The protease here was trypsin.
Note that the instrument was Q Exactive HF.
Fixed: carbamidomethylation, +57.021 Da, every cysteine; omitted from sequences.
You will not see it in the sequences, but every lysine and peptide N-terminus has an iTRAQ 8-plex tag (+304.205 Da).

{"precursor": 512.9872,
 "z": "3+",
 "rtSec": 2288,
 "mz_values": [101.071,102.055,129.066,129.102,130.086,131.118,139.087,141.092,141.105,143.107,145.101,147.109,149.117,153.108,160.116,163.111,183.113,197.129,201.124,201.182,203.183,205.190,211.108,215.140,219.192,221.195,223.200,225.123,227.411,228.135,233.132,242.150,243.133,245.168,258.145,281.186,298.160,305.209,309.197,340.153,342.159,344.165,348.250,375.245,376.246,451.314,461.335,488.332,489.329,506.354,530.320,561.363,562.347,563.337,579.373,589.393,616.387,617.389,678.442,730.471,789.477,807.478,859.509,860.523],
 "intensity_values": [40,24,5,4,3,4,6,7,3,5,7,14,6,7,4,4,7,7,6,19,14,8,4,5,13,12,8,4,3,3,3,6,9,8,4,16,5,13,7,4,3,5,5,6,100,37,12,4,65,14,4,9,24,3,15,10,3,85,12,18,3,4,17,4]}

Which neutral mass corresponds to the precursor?
1535.940 Da. Working: subtract the proton mass 1.00728 from the m/z, then multiply by 3.

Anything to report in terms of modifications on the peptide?
No reportable modification.

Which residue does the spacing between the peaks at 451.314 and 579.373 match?
The residue mass of glutamine (Q) is 128.059, which matches the gap of 128.059.

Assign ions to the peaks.
y1 +K (451.314); y2 +Q (579.373); y3 +V (678.442); y4 +E (807.478); b1 +A (376.246); b2 +L (489.329); b3 +Q (617.389); b4 +L (730.471); b5 +E (859.509); y2-H2O (561.363); y2-NH3 (562.347); y4-H2O (789.477); a1 (348.250); a2 (461.335); a3 (589.393); internal LE-H2O (225.123); internal VQ (228.135); internal LQ (242.150); internal LE (243.133); immonium Q (101.071); immonium E (102.055); intact tag (305.209)

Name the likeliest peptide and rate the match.
ALQLEVQK
Confidence: 99%
Competing matches: n/a

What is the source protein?
Kinectin 1 (KTN1, A0A452G2D4), residues 704 to 711; number of other genes with the same peptide: 10.

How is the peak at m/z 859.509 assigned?
The annotation at m/z 859.509 is b5, which stands for the first 5 residues (ALQLE), charge 1+.

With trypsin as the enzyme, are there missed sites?
The peptide contains none.

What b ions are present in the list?
b1, b2, b3, b4 and b5.